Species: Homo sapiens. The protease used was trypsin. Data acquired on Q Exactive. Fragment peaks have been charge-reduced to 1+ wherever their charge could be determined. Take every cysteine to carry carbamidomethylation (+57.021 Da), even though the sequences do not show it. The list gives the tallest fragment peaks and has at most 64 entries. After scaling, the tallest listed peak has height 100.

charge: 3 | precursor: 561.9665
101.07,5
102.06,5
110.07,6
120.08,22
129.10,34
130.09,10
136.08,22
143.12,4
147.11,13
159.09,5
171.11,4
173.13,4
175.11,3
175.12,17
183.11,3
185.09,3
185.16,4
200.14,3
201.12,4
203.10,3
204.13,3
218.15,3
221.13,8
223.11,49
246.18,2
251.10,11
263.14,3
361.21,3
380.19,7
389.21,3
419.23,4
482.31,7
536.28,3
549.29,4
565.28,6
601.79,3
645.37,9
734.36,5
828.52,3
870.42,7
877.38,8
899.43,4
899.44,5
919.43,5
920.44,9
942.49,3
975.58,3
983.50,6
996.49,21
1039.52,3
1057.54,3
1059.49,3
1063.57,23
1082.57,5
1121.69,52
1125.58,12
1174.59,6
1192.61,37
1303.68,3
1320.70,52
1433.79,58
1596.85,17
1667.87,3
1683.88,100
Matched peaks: 102.06 (imm. E); 120.08 (imm. F); 136.08 (imm. Y); 175.12 (y1); 223.11 (a2); 251.10 (b2); 482.31 (y4); 601.79 (b9 2+); 645.37 (y5); 1039.52 (b8); 1063.57 (y8); 1174.59 (y9-H2O); 1192.61 (y9); 1303.68 (y10-NH3); 1320.70 (y10); 1433.79 (y11); 1596.85 (y12); 1683.88 (precursor)
Call: SYLKEFRDYPPLR [99%]
Modifications: none
Molecular formula: C79H118N20O21
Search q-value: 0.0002
Observed mass: 1682.878 Da
Order not fixed by the main ion series: F6-D8, P10-L12